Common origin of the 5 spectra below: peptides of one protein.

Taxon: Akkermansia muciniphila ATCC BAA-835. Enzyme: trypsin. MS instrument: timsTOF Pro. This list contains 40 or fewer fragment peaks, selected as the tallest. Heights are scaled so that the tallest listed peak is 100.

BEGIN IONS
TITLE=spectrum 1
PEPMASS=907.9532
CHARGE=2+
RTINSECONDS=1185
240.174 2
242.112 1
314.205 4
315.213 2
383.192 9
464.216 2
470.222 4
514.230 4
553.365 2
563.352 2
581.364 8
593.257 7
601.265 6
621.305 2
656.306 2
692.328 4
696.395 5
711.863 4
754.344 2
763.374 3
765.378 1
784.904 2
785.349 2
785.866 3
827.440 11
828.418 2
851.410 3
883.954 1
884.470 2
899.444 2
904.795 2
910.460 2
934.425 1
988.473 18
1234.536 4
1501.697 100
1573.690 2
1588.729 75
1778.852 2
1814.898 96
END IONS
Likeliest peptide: IISPGIDMPGAAVEMEGK (confidence 0.99)
Fragment ions: {"242.112": "int. SPG", "314.205": "b3", "383.192": "int. PGID", "464.216": "y4", "514.230": "int. PGIDM", "553.365": "a6", "563.352": "b6-H2O", "581.364": "b6", "593.257": "y5", "692.328": "y6", "696.395": "b7", "785.866": "y16-H2O++", "851.410": "y17++", "899.444": "precursor-NH3++", "988.473": "y10", "1234.536": "y12", "1501.697": "y15", "1588.729": "y16", "1814.898": "precursor"}

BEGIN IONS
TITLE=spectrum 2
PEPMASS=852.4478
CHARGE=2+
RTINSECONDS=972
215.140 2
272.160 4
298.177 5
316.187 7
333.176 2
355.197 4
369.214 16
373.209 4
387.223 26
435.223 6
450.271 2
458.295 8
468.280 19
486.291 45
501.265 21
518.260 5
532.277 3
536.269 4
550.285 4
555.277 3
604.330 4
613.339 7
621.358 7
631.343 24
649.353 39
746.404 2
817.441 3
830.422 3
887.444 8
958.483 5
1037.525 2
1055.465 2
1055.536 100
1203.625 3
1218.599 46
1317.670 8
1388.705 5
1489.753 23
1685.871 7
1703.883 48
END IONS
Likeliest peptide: TITAVYPAGSELPAADK (confidence 0.99)
Fragment ions: {"215.140": "b2", "272.160": "int. TAV", "298.177": "b3-H2O", "316.187": "b3", "333.176": "y3", "369.214": "b4-H2O", "387.223": "b4", "435.223": "y9-H2O++", "458.295": "a5", "468.280": "b5-H2O", "486.291": "b5", "501.265": "y5", "555.277": "int. PAGSEL", "621.358": "a6", "631.343": "b6-H2O", "649.353": "b6", "746.404": "b7", "817.441": "b8", "830.422": "y8", "887.444": "y9", "958.483": "y10", "1037.525": "y11-H2O", "1055.536": "y11", "1203.625": "b12", "1218.599": "y12", "1317.670": "y13", "1388.705": "y14", "1489.753": "y15", "1703.883": "precursor"}

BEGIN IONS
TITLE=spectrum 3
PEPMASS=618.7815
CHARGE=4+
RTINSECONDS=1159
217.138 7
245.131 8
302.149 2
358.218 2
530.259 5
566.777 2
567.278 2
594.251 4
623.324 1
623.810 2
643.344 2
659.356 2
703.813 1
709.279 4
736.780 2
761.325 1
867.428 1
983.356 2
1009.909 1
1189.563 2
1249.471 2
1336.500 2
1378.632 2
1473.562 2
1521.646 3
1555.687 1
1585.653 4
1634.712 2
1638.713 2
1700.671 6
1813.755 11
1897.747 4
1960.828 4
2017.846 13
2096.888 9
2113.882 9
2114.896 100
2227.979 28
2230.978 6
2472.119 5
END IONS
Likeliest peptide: MLLPGFIDIHSHGAGGC(cam)DTC(cam)DAK (confidence 0.99)
Fragment ions: {"217.138": "a2", "245.131": "b2", "302.149": "int. PGF", "358.218": "b3", "530.259": "int. PGFID", "594.251": "y5", "643.344": "int. PGFIDI", "659.356": "b6", "709.279": "y6", "736.780": "y14++", "983.356": "y9", "1585.653": "y15", "1700.671": "y16", "1813.755": "y17", "1960.828": "y18", "2017.846": "y19", "2096.888": "y20-H2O", "2114.896": "y20", "2227.979": "y21", "2472.119": "precursor"}

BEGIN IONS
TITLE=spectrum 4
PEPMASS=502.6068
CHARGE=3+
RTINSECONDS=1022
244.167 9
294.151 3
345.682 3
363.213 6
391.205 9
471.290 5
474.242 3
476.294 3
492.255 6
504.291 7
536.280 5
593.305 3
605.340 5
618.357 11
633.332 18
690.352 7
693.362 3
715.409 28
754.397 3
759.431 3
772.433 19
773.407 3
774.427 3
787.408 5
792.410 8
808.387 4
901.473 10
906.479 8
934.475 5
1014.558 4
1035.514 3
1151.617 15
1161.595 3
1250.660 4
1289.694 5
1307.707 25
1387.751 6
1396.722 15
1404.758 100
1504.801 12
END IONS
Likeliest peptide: TPGVHLEGPFINPK (confidence 0.99)
Fragment ions: {"244.167": "y2", "391.205": "int. PGVH", "471.290": "y4", "474.242": "b5-H2O", "492.255": "b5", "504.291": "int. PGVHL", "605.340": "b6", "618.357": "y5", "633.332": "int. PGVHLE", "715.409": "y6", "772.433": "y7", "901.473": "y8", "1014.558": "y9", "1035.514": "b10", "1151.617": "y10", "1289.694": "y12-H2O", "1307.707": "y12", "1404.758": "y13"}

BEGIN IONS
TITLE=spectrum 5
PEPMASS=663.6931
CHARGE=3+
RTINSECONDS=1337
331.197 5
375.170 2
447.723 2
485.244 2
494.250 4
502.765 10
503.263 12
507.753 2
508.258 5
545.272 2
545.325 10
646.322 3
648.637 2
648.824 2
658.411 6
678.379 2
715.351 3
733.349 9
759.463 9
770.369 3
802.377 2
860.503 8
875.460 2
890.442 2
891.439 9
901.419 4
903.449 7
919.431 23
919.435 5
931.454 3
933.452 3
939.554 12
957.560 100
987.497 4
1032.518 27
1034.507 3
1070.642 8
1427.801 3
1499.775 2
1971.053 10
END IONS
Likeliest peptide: MKEGVTSWLPTTLTLSPK (confidence 0.99)
Fragment ions: {"331.197": "y3", "507.753": "b9-H2O++", "545.272": "b5", "545.325": "y5", "646.322": "b6", "658.411": "y6", "715.351": "b7-H2O", "733.349": "b7", "759.463": "y7", "860.503": "y8", "891.439": "a8", "901.419": "b8-H2O", "919.435": "b8", "939.554": "y9-H2O", "957.560": "y9", "1032.518": "b9", "1070.642": "y10"}

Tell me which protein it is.
N-acetylglucosamine-6-phosphate deacetylase (Amuc_0948, B2UQP5).

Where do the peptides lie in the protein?
IISPGIDMPGAAVEMEGK (10-27), TITAVYPAGSELPAADK (28-44), MLLPGFIDIHSHGAGGCDTCDAK (52-74), MKEGVTSWLPTTLTLSPK (86-103), TPGVHLEGPFINPK (124-137).

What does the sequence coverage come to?
90 of 382 residues (24%).